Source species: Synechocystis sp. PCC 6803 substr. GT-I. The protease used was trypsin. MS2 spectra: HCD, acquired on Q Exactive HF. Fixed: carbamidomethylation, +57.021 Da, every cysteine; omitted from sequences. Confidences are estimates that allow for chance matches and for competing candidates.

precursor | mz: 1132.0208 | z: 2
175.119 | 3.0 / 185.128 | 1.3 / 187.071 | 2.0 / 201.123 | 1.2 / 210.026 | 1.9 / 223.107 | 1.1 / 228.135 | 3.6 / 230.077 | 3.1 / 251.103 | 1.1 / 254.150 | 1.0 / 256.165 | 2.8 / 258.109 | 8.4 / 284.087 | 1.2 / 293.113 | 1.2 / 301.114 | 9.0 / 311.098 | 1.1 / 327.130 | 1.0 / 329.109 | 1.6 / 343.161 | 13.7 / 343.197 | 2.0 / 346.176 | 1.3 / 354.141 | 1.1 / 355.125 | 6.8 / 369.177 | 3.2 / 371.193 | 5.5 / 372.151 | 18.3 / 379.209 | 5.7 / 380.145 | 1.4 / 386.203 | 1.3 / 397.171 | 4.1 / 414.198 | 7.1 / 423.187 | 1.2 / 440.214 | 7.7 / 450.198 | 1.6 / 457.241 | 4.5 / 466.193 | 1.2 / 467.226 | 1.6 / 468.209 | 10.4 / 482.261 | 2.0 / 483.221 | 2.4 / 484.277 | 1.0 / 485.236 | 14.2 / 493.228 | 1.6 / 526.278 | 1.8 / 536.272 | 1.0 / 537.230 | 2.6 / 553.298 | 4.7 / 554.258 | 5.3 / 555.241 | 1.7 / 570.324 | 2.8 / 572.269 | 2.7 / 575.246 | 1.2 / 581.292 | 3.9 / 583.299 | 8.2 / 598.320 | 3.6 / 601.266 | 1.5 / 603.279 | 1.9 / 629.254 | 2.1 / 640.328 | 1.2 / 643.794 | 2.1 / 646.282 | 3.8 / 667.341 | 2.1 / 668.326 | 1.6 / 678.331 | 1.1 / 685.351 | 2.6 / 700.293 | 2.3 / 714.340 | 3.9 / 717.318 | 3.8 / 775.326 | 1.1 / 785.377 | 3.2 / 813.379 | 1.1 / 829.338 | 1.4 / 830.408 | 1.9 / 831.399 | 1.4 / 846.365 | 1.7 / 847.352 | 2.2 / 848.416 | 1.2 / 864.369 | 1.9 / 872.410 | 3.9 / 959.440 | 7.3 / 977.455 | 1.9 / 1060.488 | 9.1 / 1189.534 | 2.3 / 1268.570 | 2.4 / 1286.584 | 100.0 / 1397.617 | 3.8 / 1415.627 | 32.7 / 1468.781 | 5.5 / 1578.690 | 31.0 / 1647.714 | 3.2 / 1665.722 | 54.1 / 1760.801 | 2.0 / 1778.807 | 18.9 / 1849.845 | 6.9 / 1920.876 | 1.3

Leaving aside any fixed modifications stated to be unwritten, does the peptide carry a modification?
Nope.

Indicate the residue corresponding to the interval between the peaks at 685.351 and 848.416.
A residue mass of 163.063, that of tyrosine (Y), matches the observed gap of 163.065.

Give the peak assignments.
y12 = 1286.58, y15 = 1665.72, y13 = 1415.63, y14 = 1578.69, y16 = 1778.81, internal NDAA = 372.15, b5 = 485.24, b3 = 343.16, b5-NH3 = 468.21, y10 = 1060.49, internal NDA = 301.11, internal DAA = 258.11, y5 = 583.30, y9 = 959.44, b4 = 414.20, y17 = 1849.85, y3 = 379.21, internal DAAL = 371.19, a5 = 457.24, b4-NH3 = 397.17, y6 = 714.34, y8 = 872.41, b6-NH3 = 581.29, y13-H2O = 1397.62, b6 = 598.32, b2 = 228.14, y7 = 785.38, y15-H2O = 1647.71, internal ND = 230.08, y1 = 175.12, a6 = 570.32, internal AAL = 256.17, b7 = 685.35, y12-H2O = 1268.57, y11 = 1189.53, b7-H2O = 667.34, y12++ = 643.79, internal DA = 187.07, internal AALS = 343.20, y16-H2O = 1760.80, b9 = 977.46, b8-H2O = 830.41, y4 = 526.28, b5-H2O = 467.23, b7-NH3 = 668.33, internal LSYE = 493.23, internal SYE = 380.15, y18 = 1920.88, a4 = 386.20, internal AL = 185.13, b8 = 848.42, internal LS = 201.12, internal YE = 293.11, internal SY-CO = 223.11, internal SY = 251.10

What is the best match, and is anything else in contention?
#1 LNDAALSYEPETSSAMGFGFR: 98%

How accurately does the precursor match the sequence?
The theoretical value, m/z 1132.0204, yields a relative error of +0.3 ppm.

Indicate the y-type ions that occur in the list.
y1, y3, y4, y5, y6, y7, y8, y9, y10, y11, y12, y13, y14, y15, y16, y17 and y18.

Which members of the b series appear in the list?
b2, b3, b4, b5, b6, b7, b8 and b9.